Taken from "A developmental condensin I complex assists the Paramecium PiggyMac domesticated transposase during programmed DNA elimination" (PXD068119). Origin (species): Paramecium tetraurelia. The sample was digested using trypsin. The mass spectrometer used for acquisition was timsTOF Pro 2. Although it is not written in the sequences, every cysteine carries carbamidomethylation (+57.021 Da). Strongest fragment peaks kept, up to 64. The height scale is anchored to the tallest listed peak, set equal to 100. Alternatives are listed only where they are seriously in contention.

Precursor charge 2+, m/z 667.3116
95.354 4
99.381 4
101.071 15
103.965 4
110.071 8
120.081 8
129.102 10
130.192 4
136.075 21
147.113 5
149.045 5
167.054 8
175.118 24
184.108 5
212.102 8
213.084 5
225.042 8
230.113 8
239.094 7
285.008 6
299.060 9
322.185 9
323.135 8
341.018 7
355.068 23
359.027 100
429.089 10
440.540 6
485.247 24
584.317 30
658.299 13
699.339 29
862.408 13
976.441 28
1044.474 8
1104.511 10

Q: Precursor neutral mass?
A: From (m/z − 1.00728) × 2 we get 1332.609 Da.

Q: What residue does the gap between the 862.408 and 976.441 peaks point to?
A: It works out to 114.033, which fits asparagine (N) (residue mass 114.043).

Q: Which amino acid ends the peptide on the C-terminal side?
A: Arginine, R.

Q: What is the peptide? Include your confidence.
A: QTQNYDVYFR
How sure: secure

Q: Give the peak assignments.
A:
584.317: y4
699.339: y5
976.441: y7
485.247: y3
175.118: y1
136.075: Imm-Y
101.071: a1
658.299: p-H2O++
862.408: y6
1104.511: y8
322.185: y2
212.102: b2-H2O
120.081: Imm-F
230.113: b2
213.084: b2-NH3

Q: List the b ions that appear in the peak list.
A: b2.

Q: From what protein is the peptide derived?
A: Chromosome undetermined scaffold_52, whole genome shotgun sequence (KdC1, Q3SE02), residues 180 to 189.